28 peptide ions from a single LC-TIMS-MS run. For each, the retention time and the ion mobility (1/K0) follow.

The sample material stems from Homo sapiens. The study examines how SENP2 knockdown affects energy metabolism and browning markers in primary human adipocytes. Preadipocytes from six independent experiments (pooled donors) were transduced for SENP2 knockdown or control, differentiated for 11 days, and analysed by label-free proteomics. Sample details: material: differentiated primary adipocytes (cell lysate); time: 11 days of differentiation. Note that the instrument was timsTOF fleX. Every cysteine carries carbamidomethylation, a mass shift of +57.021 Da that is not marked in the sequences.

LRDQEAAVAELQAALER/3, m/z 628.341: 53.0 min, 1/K0 0.924
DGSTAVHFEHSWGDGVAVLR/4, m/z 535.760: 40.6 min, 1/K0 0.784
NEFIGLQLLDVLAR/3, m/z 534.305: 80.5 min, 1/K0 0.814
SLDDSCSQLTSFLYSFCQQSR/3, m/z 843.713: 78.7 min, 1/K0 1.041
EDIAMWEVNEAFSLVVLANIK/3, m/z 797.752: 81.3 min, 1/K0 1.023
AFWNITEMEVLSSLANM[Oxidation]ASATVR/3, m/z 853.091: 80.3 min, 1/K0 1.078
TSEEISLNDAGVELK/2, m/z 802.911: 36.4 min, 1/K0 1.034
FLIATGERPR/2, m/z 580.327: 16.6 min, 1/K0 0.917
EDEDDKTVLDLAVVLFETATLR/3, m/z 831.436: 81.3 min, 1/K0 1.041
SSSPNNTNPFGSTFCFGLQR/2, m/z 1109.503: 56.9 min, 1/K0 1.188
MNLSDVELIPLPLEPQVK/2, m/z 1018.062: 78.2 min, 1/K0 1.168
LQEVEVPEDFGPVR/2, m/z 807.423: 41.3 min, 1/K0 1.029
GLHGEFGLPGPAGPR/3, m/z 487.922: 28.6 min, 1/K0 0.773
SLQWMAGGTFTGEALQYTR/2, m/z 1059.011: 60.5 min, 1/K0 1.175
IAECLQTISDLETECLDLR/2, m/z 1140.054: 65.3 min, 1/K0 1.217
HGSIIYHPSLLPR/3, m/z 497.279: 23.9 min, 1/K0 0.848
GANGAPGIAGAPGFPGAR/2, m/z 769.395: 29.0 min, 1/K0 1.003
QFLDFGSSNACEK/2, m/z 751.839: 36.2 min, 1/K0 1.001
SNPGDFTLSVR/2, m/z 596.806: 30.4 min, 1/K0 0.882
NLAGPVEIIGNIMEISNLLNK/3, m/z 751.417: 81.4 min, 1/K0 0.940
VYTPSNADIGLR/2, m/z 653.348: 24.7 min, 1/K0 0.933
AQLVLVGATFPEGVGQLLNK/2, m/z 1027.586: 73.6 min, 1/K0 1.192
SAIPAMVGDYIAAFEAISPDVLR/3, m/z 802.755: 81.0 min, 1/K0 1.004
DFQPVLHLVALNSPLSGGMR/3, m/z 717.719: 71.3 min, 1/K0 0.853
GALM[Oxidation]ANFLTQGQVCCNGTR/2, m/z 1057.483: 36.4 min, 1/K0 1.159
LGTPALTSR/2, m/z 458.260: 10.0 min, 1/K0 0.776
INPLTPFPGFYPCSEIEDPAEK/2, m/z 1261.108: 67.7 min, 1/K0 1.307
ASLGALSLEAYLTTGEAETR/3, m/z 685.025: 68.6 min, 1/K0 0.921